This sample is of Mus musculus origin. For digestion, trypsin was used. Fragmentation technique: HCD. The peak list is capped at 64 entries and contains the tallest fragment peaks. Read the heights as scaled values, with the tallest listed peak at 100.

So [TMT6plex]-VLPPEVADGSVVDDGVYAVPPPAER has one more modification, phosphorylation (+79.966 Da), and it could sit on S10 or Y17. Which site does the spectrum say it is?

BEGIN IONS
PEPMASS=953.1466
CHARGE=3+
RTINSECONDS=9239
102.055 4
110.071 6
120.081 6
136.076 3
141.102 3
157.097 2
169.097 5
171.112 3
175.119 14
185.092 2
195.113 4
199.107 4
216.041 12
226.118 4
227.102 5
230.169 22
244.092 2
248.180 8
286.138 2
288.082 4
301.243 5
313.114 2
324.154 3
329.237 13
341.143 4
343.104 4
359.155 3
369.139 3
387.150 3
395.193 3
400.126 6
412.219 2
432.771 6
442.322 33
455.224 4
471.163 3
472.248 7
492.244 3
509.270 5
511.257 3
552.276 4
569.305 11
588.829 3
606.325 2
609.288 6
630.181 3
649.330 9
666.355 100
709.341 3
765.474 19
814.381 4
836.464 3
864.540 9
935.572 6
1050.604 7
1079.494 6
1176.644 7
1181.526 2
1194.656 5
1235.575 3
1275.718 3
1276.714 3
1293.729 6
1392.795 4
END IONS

The site that agrees with y9 at 1079.494, b10 at 1194.656 and b11 at 1293.729 is Y17 and not S10. The modification is on Y17: [TMT6plex]-VLPPEVADGSVVDDGVY[Phospho]AVPPPAER.

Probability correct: 99%
Fragment ions: 175.119 y1 +R, 472.248 y4 +PAE, 569.305 y5 +P, 666.355 y6 +P, 836.464 y8 +AV, 1079.494 y9 +Y[Phospho], 1235.575 y11 +GV, 329.237 b1 +[TMT6plex]-V, 442.322 b2 +L, 765.474 b5 +PPE, 864.540 b6 +V, 935.572 b7 +A, 1050.604 b8 +D, 1194.656 b10 +GS, 1293.729 b11 +V, 1392.795 b12 +V, 455.224 y4-NH3, 552.276 y5-NH3, 649.330 y6-NH3, 609.288 y11-H2O++, 1176.644 b10-H2O, 1275.718 b11-H2O, 301.243 a1, 141.102 int(PA-CO), 157.097 int(GV), 169.097 int(PA), 171.112 int(VA), 195.113 int(PP), 199.107 int(PE-CO), 227.102 int(PE), 244.092 int(ADG), 286.138 int(VAD), 288.082 int(DDG), 324.154 int(PPE), 343.104 int(VY[Phospho]), 359.155 int(DGSV), 387.150 int(VDDG), 395.193 int(PPAE), 400.126 int(GVY[Phospho]), 471.163 int(GVY[Phospho]A), 492.244 int(PPPAE), 102.055 imm(E), 136.076 imm(Y), 216.041 imm(Y(ph)), 230.169 whole tag, 1276.714 b11-H2O isotope